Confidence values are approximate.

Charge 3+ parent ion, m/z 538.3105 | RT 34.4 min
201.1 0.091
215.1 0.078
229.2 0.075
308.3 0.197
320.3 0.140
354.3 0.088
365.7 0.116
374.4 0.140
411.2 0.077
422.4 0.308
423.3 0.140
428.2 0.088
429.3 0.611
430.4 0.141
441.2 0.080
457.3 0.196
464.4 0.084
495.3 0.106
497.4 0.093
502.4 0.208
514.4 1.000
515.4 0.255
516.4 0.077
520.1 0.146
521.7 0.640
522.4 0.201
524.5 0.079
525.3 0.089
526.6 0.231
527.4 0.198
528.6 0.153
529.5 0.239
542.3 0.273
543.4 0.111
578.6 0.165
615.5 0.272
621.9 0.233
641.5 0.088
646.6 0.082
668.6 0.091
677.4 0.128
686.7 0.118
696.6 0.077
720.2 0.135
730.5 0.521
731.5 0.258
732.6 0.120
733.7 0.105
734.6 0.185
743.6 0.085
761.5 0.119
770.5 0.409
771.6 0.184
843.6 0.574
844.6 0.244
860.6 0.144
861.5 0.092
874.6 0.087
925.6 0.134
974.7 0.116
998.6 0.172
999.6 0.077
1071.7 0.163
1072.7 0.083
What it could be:
1. RNSAIPMLDLKNIK: 0.99
PTMs: none | Precursor error: -2.1 ppm | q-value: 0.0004 | Protein: 2,3,4,5-tetrahydropyridine-2,6-dicarboxylate N-acetyltransferase (dapH, O34981) | Protein positions: 78-91 | Protein's organism: Bacillus subtilis | Precursor neutral mass: 1611.910 Da
Matched peaks:
201.1 0.091 ?
215.1 0.078 b4 2+
229.2 0.075 ?
308.3 0.197 y5 2+
320.3 0.140 b6 2+
354.3 0.088 ?
365.7 0.116 ?
374.4 0.140 y3
411.2 0.077 b4-H2O
422.4 0.308 y7 2+
423.3 0.140 ?
428.2 0.088 ?
429.3 0.611 b4
430.4 0.141 b4 isotope
441.2 0.080 ?
457.3 0.196 ?
464.4 0.084 ?
495.3 0.106 ?
497.4 0.093 ?
502.4 0.208 y4
514.4 1.000 a5
515.4 0.255 ?
516.4 0.077 ?
520.1 0.146 ?
521.7 0.640 ?
522.4 0.201 ?
524.5 0.079 b5-H2O
525.3 0.089 b5-NH3
526.6 0.231 ?
527.4 0.198 ?
528.6 0.153 ?
529.5 0.239 ?
542.3 0.273 b5
543.4 0.111 b5 isotope
578.6 0.165 ?
615.5 0.272 y5
621.9 0.233 ?
641.5 0.088 ?
646.6 0.082 ?
668.6 0.091 b12-H2O 2+
677.4 0.128 b12 2+
686.7 0.118 ?
696.6 0.077 ?
720.2 0.135 ?
730.5 0.521 y6
731.5 0.258 y6 isotope
732.6 0.120 ?
733.7 0.105 ?
734.6 0.185 ?
743.6 0.085 ?
761.5 0.119 ?
770.5 0.409 b7
771.6 0.184 b7 isotope
843.6 0.574 y7
844.6 0.244 y7 isotope
860.6 0.144 ?
861.5 0.092 ?
874.6 0.087 ?
925.6 0.134 ?
974.7 0.116 y8
998.6 0.172 b9
999.6 0.077 b9 isotope
1071.7 0.163 y9
1072.7 0.083 y9 isotope

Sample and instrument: The biological material was derived from Bacillus subtilis subsp. subtilis str. 168. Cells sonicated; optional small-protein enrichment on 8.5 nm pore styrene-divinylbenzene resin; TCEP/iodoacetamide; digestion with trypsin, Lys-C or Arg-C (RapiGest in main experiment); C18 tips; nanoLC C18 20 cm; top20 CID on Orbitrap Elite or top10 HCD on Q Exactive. Experimental condition: strain: 168 trp+; material: cells (intracellular proteins); extract: Arg-C digest; method: LTQ Orbitrap Elite, CID. Protease: trypsin. Tandem mass spectra were obtained by CID. Low-resolution MS/MS; allow 0.5 m/z on fragment masses.